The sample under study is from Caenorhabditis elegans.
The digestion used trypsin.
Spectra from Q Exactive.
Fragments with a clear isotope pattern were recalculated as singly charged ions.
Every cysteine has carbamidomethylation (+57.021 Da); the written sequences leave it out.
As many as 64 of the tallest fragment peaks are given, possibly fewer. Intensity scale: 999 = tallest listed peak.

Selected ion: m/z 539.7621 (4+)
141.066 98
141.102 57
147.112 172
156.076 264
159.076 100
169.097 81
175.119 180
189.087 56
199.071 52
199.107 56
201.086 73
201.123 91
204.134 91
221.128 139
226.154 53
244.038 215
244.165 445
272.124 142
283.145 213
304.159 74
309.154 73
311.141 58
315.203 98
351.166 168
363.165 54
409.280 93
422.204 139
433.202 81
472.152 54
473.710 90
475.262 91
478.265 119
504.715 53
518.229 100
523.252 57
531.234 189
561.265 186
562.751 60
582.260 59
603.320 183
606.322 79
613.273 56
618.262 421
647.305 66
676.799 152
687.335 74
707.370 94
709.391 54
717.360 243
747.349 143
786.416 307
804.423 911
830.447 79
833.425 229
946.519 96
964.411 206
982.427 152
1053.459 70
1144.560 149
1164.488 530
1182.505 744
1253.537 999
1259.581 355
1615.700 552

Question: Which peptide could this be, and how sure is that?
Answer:
1. ESDELRHN[Deamidated]AEAVPTQYAPK (strong)

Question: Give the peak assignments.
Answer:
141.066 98 ?
141.102 57 int AP-CO
147.112 172 y1
156.076 264 ?
159.076 100 ?
169.097 81 int AP
175.119 180 ?
189.087 56 a2
199.071 52 b2-H2O
199.107 56 int PT
201.086 73 int AE
201.123 91 ?
204.134 91 ?
221.128 139 ?
226.154 53 y2-H2O
244.038 215 ?
244.165 445 y2
272.124 142 int AEA
283.145 213 ?
304.159 74 ?
309.154 73 ?
311.141 58 ?
315.203 98 y3
351.166 168 ?
363.165 54 int QYA
409.280 93 ?
422.204 139 ?
433.202 81 ?
472.152 54 ?
473.710 90 ?
475.262 91 ?
478.265 119 y4
504.715 53 ?
518.229 100 b9-H2O++
523.252 57 ?
531.234 189 ?
561.265 186 int PTQYA
562.751 60 ?
582.260 59 ?
603.320 183 ?
606.322 79 y5
613.273 56 ?
618.262 421 b11-H2O++
647.305 66 ?
676.799 152 b12++
687.335 74 ?
707.370 94 y6
709.391 54 ?
717.360 243 ?
747.349 143 ?
786.416 307 y7-H2O
804.423 911 y7
830.447 79 ?
833.425 229 ?
946.519 96 ?
964.411 206 b8-H2O
982.427 152 b8
1053.459 70 b9
1144.560 149 ?
1164.488 530 b10-H2O
1182.505 744 b10
1253.537 999 b11
1259.581 355 ?
1615.700 552 ?

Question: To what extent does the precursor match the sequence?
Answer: The computed m/z is 539.7618; the error is therefore +0.5 ppm.

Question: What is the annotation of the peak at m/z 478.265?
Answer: The identity of the m/z 478.265 peak is y4: the last 4 residues (YAPK), charge 1+.

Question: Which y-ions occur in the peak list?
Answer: y1, y2, y3, y4, y5, y6 and y7.